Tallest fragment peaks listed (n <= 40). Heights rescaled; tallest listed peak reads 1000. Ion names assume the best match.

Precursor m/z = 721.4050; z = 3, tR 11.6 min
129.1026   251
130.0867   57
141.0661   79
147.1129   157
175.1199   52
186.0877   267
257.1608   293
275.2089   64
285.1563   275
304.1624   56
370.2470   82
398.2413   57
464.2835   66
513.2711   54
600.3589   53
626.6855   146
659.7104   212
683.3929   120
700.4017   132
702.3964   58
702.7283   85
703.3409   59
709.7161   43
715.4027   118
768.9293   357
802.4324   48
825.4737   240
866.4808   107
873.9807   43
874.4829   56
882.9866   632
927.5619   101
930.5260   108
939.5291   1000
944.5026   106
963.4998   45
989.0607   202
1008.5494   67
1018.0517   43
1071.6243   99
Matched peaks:
y(1) +K: 147.1129
y(2) +K: 275.2089
y(8): 927.5619
y(8)++: 464.2835
y(10) +GS: 1071.6243
y(11)++ +K: 600.3589
y(13)++ +AE: 700.4017
y(14)++ +H: 768.9293
y(15)++ +I: 825.4737
y(16)++ +D: 882.9866
y(17)++ +L: 939.5291
y(18)++ +V: 989.0607
y(18)+++: 659.7104
y(19)+++ +A: 683.3929
y(20)+++ +G: 702.3964
b(3) +GGA: 186.0877
b(4) +V: 285.1563
b(5) +L: 398.2413
b(6) +D: 513.2711
b(10): 963.4998
b(19)++: 944.5026
b(20)++ +K: 1008.5494
y(1)-H2O: 129.1026
y(1)-NH3: 130.0867
y(16)-H2O++: 873.9807
y(17)-H2O++: 930.5260
a(4): 257.1608
a(5): 370.2470
prec-H2O+++: 715.4027
y(20)+++ 13C: 702.7283
y(16)-H2O++ 13C: 874.4829
Best hit: GGAVLDIHAEKGSPNKELAKK
Est. probability: 99%
Next best: n/a
Modified residues: none; Precursor error: +3.5 ppm; Share of listed intensity explained: 90%; Protein: Conserved hypothetical archaeal protein (MMP1223, Q6LXX3); Protein's organism: Methanococcus maripaludis; Stretches of unproven order: A9-E10, G12-S13, P14-A19

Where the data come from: The study's record names Nitratidesulfovibrio vulgaris str. Hildenborough and Methanococcus maripaludis S2. The peptides come from proteins digested with trypsin. Which instrument and fragmentation? Orbitrap Exploris 480 and HCD.